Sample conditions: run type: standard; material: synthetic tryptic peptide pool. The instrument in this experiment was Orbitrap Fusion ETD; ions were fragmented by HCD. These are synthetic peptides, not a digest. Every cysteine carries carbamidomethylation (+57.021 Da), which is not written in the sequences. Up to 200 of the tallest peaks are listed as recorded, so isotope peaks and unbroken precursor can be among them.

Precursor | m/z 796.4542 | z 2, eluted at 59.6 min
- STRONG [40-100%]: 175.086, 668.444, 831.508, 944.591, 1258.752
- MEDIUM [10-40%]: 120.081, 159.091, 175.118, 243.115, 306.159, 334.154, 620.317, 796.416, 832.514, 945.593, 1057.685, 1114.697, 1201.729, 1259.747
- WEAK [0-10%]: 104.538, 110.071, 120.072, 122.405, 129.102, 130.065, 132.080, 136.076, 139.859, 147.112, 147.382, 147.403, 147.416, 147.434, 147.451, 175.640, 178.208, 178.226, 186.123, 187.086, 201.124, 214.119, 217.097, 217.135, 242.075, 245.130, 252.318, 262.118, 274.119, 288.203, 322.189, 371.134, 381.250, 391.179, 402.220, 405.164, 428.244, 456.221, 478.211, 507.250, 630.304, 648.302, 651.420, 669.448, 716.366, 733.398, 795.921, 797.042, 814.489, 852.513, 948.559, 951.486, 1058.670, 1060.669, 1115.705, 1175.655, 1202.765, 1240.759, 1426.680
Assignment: FWGSGLLYPVALLR
Match probability: 99%
Competing matches: none found
Formula: C79H118N18O17
Calculated mass: 1590.8922 Da
Error: +1.0 ppm
Matched intensity: 70%
Cleavages seen: 9 of 13
Peak assignments: 1258.752 = y12, 668.444 = y6, 831.508 = y7, 944.591 = y8, 306.159 = a2, 120.081 = F immonium, 1114.697 = y10, 334.154 = b2, 1259.747 = y12 13C, 1201.729 = y11, 159.091 = W immonium, 1057.685 = y9, 945.593 = y8 13C, 832.514 = y7 13C, 175.118 = y1, 669.448 = y6 13C, 1115.705 = y10 13C, 391.179 = b3, 136.076 = Y immonium, 651.420 = y6-NH3, 288.203 = y2, 381.250 = int. PVAL, 814.489 = y7-NH3, 630.304 = b6-H2O, 478.211 = b4